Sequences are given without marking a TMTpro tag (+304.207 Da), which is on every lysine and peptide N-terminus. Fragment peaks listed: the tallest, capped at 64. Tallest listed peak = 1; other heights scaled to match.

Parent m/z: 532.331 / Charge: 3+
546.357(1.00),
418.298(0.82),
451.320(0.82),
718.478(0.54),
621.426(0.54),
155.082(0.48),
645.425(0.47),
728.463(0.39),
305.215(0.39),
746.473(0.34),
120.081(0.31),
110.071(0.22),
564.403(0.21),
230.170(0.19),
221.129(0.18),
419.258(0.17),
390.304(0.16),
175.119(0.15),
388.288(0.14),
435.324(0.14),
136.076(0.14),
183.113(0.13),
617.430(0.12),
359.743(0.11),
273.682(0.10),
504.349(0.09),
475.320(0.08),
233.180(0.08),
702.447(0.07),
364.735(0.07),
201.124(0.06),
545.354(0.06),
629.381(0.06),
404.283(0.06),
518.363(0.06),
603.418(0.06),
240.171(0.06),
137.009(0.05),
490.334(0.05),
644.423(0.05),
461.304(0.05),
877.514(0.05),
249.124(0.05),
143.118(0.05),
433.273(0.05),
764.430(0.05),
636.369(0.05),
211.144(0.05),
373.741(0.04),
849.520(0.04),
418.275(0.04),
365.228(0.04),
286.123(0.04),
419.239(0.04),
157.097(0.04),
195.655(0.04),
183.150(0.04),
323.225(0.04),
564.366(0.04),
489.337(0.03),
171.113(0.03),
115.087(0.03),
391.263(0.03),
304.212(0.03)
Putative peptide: LQVTMPGIK
How sure: 99%
Next best: none close
Modified residues: only the fixed ones; Monoisotopic mass: 1593.9773 Da; Explained intensity: 68%; Bonds covered: 8 of 8; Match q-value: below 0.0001; From protein: Neuroblast differentiation-associated protein AHNAK (AHNAK, Q09666); Location: 244-252; Precursor neutral mass: 1593.971 Da; Order taken from the database: none
Assigned peaks:
m/z 143.118: int GI-28
m/z 155.082: int PG
m/z 171.113: int GI
m/z 183.113: int VT-18
m/z 201.124: int VT
m/z 286.123: int MPG
m/z 305.215: cleaved tag
m/z 359.743: y4(2+)
m/z 390.304: a1
m/z 418.298: b1
m/z 451.320: y1
m/z 518.363: a2
m/z 546.357: b2
m/z 564.403: y2
m/z 603.418: y3-18
m/z 617.430: a3
m/z 621.426: y3
m/z 645.425: b3
m/z 718.478: y4
m/z 728.463: b4-18
m/z 746.473: b4
m/z 849.520: y5
m/z 877.514: b5

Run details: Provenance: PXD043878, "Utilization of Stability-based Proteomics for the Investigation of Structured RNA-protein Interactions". organism=Homo sapiens. Conditions of this sample: strain: LNCaP; material: nuclear lysate. Protein cleavage by trypsin. Recorded with HCD fragmentation (instrument: Orbitrap Exploris 480).